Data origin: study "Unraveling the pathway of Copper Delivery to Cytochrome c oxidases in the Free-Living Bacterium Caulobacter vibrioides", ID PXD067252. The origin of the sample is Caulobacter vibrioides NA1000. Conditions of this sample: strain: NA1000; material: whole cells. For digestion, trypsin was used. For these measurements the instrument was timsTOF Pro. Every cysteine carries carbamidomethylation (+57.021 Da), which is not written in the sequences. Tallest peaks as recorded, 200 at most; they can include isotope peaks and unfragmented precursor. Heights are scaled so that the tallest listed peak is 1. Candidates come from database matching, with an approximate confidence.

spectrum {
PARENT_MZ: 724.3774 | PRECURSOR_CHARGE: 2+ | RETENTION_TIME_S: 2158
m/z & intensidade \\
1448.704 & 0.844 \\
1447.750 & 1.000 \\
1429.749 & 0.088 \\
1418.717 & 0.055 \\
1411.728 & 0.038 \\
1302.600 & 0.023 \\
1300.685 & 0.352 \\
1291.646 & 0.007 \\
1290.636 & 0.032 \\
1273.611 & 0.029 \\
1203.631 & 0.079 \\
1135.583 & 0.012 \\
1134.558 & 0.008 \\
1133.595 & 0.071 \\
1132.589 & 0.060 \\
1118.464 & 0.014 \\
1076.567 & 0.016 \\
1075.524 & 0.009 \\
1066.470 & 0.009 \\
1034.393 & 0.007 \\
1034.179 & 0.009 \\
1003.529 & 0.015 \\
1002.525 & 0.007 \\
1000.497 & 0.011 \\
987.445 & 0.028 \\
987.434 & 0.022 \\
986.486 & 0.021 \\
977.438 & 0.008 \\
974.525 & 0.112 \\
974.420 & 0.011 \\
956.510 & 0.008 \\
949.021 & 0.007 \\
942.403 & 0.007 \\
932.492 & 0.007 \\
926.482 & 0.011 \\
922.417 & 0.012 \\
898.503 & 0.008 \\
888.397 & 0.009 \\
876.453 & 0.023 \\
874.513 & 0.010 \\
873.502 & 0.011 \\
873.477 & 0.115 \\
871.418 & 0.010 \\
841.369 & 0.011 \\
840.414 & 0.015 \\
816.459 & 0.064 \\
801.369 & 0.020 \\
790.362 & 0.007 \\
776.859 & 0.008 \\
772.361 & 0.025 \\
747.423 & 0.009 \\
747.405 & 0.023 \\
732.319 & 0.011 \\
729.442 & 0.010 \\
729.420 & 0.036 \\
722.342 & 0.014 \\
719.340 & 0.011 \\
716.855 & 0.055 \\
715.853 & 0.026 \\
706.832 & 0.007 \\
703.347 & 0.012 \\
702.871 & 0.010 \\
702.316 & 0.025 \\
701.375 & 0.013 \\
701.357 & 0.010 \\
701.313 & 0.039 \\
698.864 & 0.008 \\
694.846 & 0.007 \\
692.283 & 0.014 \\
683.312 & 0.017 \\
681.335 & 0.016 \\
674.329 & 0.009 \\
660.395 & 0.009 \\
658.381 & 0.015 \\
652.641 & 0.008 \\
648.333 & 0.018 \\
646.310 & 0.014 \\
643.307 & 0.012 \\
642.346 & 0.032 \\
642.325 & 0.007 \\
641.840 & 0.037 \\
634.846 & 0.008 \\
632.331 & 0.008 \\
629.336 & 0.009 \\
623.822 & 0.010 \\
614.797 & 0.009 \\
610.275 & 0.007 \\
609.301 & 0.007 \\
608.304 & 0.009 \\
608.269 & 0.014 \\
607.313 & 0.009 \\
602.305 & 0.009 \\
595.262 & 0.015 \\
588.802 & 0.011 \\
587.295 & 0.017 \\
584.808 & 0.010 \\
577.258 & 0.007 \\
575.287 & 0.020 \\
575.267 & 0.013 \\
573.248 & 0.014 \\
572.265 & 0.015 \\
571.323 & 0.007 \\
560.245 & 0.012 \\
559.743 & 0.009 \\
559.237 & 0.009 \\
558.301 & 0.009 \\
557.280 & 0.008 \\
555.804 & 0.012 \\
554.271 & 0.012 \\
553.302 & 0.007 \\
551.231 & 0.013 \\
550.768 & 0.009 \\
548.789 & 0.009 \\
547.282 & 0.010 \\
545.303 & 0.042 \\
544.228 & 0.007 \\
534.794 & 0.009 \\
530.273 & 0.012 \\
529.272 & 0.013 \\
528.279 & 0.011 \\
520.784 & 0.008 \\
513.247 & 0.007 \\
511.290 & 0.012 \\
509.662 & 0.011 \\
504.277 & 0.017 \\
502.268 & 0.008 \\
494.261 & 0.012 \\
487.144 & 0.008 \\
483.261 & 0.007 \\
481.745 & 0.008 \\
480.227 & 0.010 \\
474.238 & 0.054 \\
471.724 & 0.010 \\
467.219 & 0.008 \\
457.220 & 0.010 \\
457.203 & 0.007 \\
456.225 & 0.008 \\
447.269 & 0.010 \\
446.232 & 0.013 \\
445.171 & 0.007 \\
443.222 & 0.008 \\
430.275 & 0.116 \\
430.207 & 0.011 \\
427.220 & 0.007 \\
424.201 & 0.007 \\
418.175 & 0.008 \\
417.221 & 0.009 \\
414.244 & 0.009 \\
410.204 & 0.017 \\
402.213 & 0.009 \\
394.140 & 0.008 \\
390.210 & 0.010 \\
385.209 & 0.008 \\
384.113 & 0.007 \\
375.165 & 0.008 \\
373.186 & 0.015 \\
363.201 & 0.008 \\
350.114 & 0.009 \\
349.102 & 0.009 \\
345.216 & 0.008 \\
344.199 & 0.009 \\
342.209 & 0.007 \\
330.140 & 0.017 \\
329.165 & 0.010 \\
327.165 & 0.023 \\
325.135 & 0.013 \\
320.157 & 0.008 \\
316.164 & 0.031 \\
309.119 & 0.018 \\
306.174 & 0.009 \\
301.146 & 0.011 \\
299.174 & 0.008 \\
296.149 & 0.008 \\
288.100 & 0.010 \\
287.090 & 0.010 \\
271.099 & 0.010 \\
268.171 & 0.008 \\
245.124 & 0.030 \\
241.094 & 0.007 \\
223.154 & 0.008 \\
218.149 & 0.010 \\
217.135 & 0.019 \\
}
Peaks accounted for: y4 (430.275) | y5 +D (545.303) | y6 +I (658.381) | y7 +A (729.420) | y8 +S (816.459) | y9 +G (873.477) | y10 +T (974.525) | y12 +GT (1132.589) | y13 +A (1203.631) | y14 +P (1300.685) | b2 +FP (245.124) | b3 +A (316.164) | b4 +G (373.186) | b5 +T (474.238) | b6 +T (575.287) | b8 +GS (719.340) | b9 +A (790.362) | y3-17 (342.209) | y5-17 (528.279) | y10-18 (956.510) | y14-18^2+ (641.840) | y14-17^2+ (642.325) | b5-18 (456.225) | b6-18 (557.280) | b8-18 (701.313) | b9-18 (772.361) | a2 (217.135) | a6 (547.282) | precursor-17^2+ (715.853) | precursor (1447.750) | PAGT internal (327.165) | y14-18^2+ iso1 (642.346) | b8-18 iso1 (702.316) | y12 iso1 (1133.595)
Top hit: FPAGTTGSAIDALAR (confidence 99%)
Modifications: none | Elemental formula: C63H102N18O21 | Explained intensity: 49% | Bonds covered: 11 of 14 | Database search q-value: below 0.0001 | From protein: Xaa-pro aminopeptidase (CCNA_01593, A0A0H3C8H0) | Measured neutral mass: 1446.740 Da | Order not fixed by the main ion series: A12-R15